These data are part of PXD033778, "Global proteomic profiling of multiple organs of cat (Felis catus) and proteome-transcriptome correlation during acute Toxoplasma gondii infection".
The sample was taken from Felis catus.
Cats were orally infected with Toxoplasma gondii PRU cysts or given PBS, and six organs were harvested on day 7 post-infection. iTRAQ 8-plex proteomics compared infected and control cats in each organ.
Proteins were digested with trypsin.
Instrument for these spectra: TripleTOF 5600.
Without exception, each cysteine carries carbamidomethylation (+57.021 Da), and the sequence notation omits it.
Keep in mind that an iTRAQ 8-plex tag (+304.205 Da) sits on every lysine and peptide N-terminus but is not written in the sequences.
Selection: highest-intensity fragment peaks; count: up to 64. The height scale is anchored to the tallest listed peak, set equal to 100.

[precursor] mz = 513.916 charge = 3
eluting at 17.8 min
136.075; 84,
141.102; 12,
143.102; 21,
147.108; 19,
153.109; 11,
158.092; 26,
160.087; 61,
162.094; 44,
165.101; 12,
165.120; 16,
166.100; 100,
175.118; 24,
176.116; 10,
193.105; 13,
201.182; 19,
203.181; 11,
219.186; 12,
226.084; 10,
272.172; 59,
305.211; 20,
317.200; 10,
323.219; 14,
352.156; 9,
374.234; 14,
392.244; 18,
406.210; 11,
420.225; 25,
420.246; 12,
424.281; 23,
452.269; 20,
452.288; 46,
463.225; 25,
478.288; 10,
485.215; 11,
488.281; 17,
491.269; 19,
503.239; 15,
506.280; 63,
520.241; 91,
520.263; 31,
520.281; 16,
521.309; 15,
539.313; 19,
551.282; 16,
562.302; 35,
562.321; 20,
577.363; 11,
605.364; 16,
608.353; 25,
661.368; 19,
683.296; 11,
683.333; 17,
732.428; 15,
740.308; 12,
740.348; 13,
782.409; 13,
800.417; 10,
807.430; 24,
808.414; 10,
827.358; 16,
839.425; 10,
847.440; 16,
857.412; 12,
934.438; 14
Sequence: FSSSSGYGGGSSR
Posterior probability: 0.99
Chemical formula: C57[13C]7H98N19[15N]O24
Explained intensity: 30%
Cleavages seen: 8 of 12
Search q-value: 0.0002
Taxon: Homo sapiens
Neutral mass: 1538.726 Da
Stretches of unproven order: G6-Y7, G10-S12
Fragment ions: 520.24 is y(6) | 136.08 is imm Y | 452.29 is b(1) | 158.09 is y(1)-NH3 | 463.23 is y(5) | 175.12 is y(1) | 424.28 is a(1) | 305.21 is whole tag | 539.31 is b(2) | 827.36 is y(9) | 521.31 is b(2)-H2O | 782.41 is b(5)-H2O | 406.21 is y(4) | 839.43 is b(6)-H2O | 800.42 is b(5)